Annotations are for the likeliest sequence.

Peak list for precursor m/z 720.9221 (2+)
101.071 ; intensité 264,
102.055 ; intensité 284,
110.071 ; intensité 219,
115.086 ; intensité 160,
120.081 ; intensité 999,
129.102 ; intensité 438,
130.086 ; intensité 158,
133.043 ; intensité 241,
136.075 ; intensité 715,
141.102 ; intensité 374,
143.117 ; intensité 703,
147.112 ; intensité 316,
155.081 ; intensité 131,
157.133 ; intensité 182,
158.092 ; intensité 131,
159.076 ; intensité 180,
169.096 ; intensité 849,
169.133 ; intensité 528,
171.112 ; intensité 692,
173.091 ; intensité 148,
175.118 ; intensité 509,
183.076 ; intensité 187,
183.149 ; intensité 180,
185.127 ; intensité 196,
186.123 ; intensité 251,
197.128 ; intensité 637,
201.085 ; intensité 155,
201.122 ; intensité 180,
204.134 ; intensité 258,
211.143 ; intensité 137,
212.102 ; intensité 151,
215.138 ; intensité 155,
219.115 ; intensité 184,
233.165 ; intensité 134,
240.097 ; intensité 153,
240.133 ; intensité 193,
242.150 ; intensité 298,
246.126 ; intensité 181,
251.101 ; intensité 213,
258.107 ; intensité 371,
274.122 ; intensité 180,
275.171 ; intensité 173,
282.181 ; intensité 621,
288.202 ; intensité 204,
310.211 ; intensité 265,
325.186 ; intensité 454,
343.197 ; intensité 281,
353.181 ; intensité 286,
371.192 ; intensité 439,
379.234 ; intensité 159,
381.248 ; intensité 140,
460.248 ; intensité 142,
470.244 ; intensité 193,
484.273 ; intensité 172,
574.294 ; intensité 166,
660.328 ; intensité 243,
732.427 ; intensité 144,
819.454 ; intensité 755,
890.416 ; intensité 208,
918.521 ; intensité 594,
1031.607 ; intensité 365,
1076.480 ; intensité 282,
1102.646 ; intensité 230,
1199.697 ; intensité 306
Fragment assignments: y1 +R at 175.118, y2 +L at 288.202, y6 at 732.427, y7 +S at 819.454, y8 +V at 918.521, y9 +L at 1031.607, y10 +A at 1102.646, y11 +P at 1199.697, b2 +GL at 171.112, b3 +A at 242.150, y1-NH3 at 158.092, a2 at 143.117, int. APA at 240.133, int. LAP at 282.181, int. PALV at 381.248, Imm-E at 102.055
Best hit: GLAPALVSTLTELR (prob. 99%)
Calculated mass: 1439.8348 Da; Precursor mass error: -3.6 ppm; Share of listed intensity explained: 32%; Backbone bonds with an ion: 9 of 13; Precursor neutral mass: 1439.830 Da

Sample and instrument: Proteolytic enzyme: trypsin. The mass spectrometer used was Q Exactive HF, with HCD as the fragmentation method.